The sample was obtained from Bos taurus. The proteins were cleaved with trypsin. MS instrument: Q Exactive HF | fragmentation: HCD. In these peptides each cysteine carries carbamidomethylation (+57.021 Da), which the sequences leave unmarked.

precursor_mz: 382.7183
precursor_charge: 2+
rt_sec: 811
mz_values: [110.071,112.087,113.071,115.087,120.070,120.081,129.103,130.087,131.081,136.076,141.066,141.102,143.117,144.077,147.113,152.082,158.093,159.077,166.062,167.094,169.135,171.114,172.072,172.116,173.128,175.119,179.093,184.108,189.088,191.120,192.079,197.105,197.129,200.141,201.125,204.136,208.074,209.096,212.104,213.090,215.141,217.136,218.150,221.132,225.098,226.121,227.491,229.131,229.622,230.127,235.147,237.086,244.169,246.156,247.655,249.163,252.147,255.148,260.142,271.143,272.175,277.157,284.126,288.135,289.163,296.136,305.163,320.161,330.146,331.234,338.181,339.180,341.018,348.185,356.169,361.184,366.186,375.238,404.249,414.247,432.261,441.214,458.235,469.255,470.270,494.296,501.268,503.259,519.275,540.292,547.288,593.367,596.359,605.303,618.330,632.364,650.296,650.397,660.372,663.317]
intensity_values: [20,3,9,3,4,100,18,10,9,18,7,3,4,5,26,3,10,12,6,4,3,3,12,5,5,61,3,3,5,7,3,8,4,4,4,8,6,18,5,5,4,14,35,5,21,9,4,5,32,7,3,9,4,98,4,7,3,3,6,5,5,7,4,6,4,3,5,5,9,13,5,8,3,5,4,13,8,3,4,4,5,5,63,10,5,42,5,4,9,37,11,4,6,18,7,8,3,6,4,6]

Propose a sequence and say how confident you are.
NGVYLAK (99%)

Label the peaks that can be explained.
{"y4": 494.296, "y2": 218.150, "y1": 147.113, "immonium Y": 136.076, "y1-H2O": 129.103, "y3": 331.234, "b2": 172.072, "b5": 547.288, "y1-NH3": 130.087, "b6": 618.330, "y6": 650.397, "b3": 271.143, "a2": 144.077, "y2-NH3": 201.125, "y2-H2O": 200.141, "y4++": 247.655, "y5": 593.367}

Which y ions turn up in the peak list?
y1, y2, y3, y4, y5 and y6.